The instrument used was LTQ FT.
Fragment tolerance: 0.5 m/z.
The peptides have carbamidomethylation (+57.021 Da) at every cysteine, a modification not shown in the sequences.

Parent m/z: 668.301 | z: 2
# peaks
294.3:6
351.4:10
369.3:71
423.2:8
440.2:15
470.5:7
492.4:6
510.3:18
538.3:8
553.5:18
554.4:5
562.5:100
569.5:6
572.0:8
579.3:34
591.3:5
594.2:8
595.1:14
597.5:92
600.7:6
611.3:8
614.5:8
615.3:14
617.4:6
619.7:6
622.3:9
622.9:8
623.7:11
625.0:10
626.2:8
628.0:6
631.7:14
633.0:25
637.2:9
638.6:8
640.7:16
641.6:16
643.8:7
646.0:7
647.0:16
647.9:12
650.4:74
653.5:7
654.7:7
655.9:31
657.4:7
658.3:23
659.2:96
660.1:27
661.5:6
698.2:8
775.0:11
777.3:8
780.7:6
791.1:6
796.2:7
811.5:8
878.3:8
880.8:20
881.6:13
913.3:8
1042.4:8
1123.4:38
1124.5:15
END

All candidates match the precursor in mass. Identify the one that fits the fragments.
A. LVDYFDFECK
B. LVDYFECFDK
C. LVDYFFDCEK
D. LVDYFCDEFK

D (LVDYFCDEFK).

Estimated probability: 0.98
Ions assigned: y2 = 294.3, y3 = 423.2, y4 = 538.3, y5 = 698.2, y8 = 1123.4, y8^2 = 562.5, b7 = 913.3, b8 = 1042.4, precursor-H2O^2 = 659.2, y8 13C = 1124.5